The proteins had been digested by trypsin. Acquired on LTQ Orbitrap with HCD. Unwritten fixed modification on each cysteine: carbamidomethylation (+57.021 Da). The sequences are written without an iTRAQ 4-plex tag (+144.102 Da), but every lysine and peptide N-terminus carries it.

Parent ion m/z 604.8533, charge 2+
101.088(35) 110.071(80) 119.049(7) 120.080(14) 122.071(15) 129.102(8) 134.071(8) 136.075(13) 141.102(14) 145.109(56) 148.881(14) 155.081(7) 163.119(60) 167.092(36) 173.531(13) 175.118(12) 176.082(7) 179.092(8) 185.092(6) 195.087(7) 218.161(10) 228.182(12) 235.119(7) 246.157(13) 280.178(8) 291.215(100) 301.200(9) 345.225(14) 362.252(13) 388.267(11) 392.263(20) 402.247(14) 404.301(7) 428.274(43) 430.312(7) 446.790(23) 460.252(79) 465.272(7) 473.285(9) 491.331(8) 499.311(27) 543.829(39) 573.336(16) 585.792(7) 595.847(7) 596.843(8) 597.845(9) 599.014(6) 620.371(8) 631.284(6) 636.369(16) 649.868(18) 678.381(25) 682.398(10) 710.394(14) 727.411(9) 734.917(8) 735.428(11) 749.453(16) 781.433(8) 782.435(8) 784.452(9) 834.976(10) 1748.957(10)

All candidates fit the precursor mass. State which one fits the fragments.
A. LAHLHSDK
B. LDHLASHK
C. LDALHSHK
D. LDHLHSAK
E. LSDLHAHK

LSDLHAHK, listed as E.

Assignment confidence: 99%
Fragment ions: [(291.215, "y1"), (428.274, "y2"), (499.311, "y3"), (636.369, "y4"), (749.453, "y5"), (345.225, "b2"), (460.252, "b3"), (573.336, "b4"), (710.394, "b5"), (781.433, "b6"), (682.398, "a5"), (595.847, "precursor-H2O^2+"), (110.071, "imm H"), (145.109, "intact tag")]